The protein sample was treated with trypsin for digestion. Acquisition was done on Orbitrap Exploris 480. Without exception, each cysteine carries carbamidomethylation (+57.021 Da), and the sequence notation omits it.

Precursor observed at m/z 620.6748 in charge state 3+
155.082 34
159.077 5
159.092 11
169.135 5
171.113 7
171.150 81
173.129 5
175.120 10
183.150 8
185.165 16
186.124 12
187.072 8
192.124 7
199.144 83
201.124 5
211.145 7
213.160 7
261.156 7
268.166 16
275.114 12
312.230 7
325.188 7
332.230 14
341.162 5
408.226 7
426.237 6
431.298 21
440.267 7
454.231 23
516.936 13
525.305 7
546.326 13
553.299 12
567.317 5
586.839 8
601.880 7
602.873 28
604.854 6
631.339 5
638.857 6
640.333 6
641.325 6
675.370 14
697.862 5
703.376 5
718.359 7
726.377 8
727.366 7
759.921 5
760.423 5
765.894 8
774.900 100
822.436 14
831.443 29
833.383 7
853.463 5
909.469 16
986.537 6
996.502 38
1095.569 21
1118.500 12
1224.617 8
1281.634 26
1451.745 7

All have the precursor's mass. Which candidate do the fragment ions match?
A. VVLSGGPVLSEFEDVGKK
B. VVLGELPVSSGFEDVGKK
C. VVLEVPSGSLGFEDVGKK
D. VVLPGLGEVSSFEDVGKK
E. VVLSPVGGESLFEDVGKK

Result: D, VVLPGLGEVSSFEDVGKK.

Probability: 99%
Identified fragments: 332.23: y3 +GKK, 431.30: y4 +V, 546.33: y5 +D, 675.37: y6 +E, 822.44: y7 +F, 909.47: y8 +S, 996.50: y9 +S, 1095.57: y10 +V, 1224.62: y11 +E, 1281.63: y12 +G, 641.33: y12^2, 697.86: y13^2 +L, 1451.75: y14 +G, 726.38: y14^2, 774.90: y15^2 +P, 516.94: y15^3, 831.44: y16^2 +L, 199.14: b2 +VV, 312.23: b3 +L, 765.89: y15-18^2, 171.15: a2, 155.08: int PG, 159.08: int GE-28, 171.11: int GL, 183.15: int LP-28, 185.17: int VL-28, 186.12: int GK, 187.07: int GE, 211.15: int LP, 213.16: int VL, 268.17: int LPG, 325.19: int PGLG, 454.23: int PGLGE, 553.30: int PGLGEV